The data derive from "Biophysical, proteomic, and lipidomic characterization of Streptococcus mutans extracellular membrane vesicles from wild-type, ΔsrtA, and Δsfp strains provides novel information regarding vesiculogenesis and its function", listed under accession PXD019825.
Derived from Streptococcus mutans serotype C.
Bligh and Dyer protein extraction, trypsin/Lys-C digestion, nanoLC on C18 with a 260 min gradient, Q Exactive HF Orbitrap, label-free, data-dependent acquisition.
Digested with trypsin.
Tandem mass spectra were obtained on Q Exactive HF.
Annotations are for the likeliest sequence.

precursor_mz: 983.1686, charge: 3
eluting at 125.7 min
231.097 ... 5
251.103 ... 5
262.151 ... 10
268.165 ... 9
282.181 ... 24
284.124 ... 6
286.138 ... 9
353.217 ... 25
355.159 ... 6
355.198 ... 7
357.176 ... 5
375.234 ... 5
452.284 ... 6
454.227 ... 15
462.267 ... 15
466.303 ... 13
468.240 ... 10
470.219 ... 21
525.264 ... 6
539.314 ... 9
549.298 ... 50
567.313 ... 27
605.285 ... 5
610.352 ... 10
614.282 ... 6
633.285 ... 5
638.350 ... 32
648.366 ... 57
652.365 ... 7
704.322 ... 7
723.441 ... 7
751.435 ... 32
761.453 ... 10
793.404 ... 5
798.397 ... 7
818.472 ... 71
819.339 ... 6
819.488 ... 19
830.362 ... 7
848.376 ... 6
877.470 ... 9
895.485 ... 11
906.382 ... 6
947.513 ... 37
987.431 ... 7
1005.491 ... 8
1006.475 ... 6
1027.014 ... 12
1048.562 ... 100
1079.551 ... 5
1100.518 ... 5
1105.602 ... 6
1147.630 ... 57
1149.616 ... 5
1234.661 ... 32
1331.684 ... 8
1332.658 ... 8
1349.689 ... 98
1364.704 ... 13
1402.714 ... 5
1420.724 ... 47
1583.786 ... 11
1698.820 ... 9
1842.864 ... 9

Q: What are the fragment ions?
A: [(262.15, "y(2)+"), (375.23, "y(3)+"), (462.27, "y(4)+"), (549.30, "y(5)+"), (648.37, "y(6)+"), (761.45, "y(7)+"), (818.47, "y(8)+"), (947.51, "y(9)+"), (1048.56, "y(10)+"), (1147.63, "y(11)+"), (1234.66, "y(12)+"), (1349.69, "y(13)+"), (1420.72, "y(14)+"), (1583.79, "y(15)+"), (1698.82, "y(16)+"), (1842.86, "y(18)+"), (1027.01, "y(20)++"), (1331.68, "y(27)++"), (286.14, "b(3)+"), (454.23, "b(5)+"), (567.31, "b(6)+"), (638.35, "b(7)+"), (751.44, "b(8)+"), (895.49, "b(10)+"), (1364.70, "b(15)+"), (1332.66, "y(13)-NH3+"), (1402.71, "y(14)-H2O+"), (877.47, "b(10)-H2O+"), (539.31, "a(6)+"), (610.35, "a(7)+"), (723.44, "a(8)+"), (231.10, "internal TE"), (268.17, "internal PLG"), (282.18, "internal PAI"), (284.12, "internal GEP"), (353.22, "internal PAIA"), (355.16, "internal GEPA"), (355.20, "internal IGSP"), (466.30, "internal PAIAI"), (633.29, "internal PLGSDY")]

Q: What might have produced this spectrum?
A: {"VGEPAIAIGSPLGSDYAN(deam)SVTEGIVSSLSR": 0.99}

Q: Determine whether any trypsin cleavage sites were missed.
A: No site was missed.

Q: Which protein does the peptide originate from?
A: Trypsin-like peptidase domain-containing protein (IGS65_007600, A0AAX1K1I7), residues 182 to 211.

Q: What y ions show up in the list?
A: y2, y3, y4, y5, y6, y7, y8, y9, y10, y11, y12, y13, y14, y15, y16, y18, y20 and y27.

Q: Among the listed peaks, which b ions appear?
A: b3, b5, b6, b7, b8, b10 and b15.